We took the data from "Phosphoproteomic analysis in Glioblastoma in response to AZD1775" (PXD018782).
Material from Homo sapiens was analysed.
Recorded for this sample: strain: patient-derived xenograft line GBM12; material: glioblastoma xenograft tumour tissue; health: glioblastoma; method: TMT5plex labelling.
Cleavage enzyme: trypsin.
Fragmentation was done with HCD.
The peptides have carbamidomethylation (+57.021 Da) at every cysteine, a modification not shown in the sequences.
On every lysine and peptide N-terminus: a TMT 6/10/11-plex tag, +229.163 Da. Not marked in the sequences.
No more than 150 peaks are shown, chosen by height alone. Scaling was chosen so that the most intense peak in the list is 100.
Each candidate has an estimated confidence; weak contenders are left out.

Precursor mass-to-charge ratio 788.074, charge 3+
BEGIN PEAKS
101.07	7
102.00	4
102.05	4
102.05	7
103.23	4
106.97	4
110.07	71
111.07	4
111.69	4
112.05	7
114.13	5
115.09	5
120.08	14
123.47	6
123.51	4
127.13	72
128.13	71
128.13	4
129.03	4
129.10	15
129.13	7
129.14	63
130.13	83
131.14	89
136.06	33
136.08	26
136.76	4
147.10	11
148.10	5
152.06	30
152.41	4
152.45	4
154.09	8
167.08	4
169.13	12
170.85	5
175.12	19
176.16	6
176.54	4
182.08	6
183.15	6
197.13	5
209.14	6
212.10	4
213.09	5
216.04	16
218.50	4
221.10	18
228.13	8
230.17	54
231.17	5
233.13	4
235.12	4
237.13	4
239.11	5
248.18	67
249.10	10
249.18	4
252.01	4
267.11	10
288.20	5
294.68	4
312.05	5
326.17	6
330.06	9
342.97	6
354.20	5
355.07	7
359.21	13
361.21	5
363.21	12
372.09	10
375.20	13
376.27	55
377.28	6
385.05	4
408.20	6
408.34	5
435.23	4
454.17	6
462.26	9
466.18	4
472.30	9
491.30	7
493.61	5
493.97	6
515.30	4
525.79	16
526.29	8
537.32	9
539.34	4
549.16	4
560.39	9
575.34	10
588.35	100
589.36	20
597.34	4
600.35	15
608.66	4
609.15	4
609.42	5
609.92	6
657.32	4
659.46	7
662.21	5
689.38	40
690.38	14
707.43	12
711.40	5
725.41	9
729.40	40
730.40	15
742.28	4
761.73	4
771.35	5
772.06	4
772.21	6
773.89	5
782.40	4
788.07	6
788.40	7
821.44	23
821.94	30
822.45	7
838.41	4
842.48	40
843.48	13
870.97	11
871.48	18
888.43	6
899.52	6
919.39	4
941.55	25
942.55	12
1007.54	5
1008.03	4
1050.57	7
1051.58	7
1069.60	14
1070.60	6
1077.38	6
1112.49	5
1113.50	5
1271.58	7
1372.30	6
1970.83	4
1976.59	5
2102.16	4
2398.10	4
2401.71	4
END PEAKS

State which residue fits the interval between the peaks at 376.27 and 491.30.
Taking the difference yields 115.03, in agreement with aspartate (D), residue mass 115.03.

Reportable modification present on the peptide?
The answer is yes: phosphorylation on Y8.

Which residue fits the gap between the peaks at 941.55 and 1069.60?
Between the peaks lies a gap of 128.05, matching glutamine (Q), for which the residue mass is 128.06.

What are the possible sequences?
ELQELVQY[Phospho]PVEHPDK (confidence 0.99)

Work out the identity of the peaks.
- 376.27: y1
- 491.30: y2
- 588.35: y3
- 294.68: y3++
- 725.41: y4
- 363.21: y4++
- 1050.57: y7
- 525.79: y7++
- 359.21: b1
- 472.30: b2
- 600.35: b3
- 729.40: b4
- 842.48: b5
- 941.55: b6
- 1069.60: b7
- 354.20: y4-H2O++
- 782.40: parent-NH3+++
- 788.07: parent+++
- 326.17: internal PVE
- 101.07: imm. Q
- 102.05: imm. E
- 110.07: imm. H
- 136.08: imm. Y
- 216.04: imm. Y(ph)
- 230.17: tag ion
- 127.13: reporter
- 128.13: reporter
- 128.13: reporter
- 129.13: reporter
- 129.14: reporter
- 130.13: reporter
- 131.14: reporter
- 111.07: imm. H 13C
- 231.17: tag ion 13C
- 377.28: y1 13C
- 526.29: y7++ 13C
- 589.36: y3 13C
- 730.40: b4 13C
- 788.40: parent+++ 13C
- 843.48: b5 13C
- 942.55: b6 13C
- 1051.58: y7 13C
- 1070.60: b7 13C

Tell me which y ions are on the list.
y1, y2, y3, y4 and y7.

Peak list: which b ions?
b1, b2, b3, b4, b5, b6 and b7.